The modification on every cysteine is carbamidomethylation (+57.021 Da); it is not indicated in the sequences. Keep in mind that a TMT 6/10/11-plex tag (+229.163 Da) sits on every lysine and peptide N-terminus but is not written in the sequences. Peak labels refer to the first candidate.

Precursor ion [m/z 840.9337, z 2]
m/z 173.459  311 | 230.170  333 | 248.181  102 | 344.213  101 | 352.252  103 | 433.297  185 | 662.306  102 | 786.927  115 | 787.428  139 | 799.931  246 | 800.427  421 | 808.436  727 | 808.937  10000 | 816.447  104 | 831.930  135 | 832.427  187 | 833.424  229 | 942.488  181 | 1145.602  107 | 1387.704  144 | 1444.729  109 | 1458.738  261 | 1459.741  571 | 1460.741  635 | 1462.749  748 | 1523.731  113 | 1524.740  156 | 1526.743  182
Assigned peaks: none made
Shortlist: not identified

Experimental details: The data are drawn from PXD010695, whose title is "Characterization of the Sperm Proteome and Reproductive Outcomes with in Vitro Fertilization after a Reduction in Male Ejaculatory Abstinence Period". organism=Homo sapiens. The study asks why semen from a short ejaculatory abstinence gives better sperm quality and IVF outcomes. Normal men gave a semen sample after 3–7 days of abstinence and a second one after 1–3 hours, and sperm proteomes and protein lysine modifications were compared between the two abstinence periods. Recorded for this sample: material: sperm from semen; clinical group: normal. The proteins were cleaved with trypsin. Instrument: Orbitrap Fusion (fragmentation by HCD).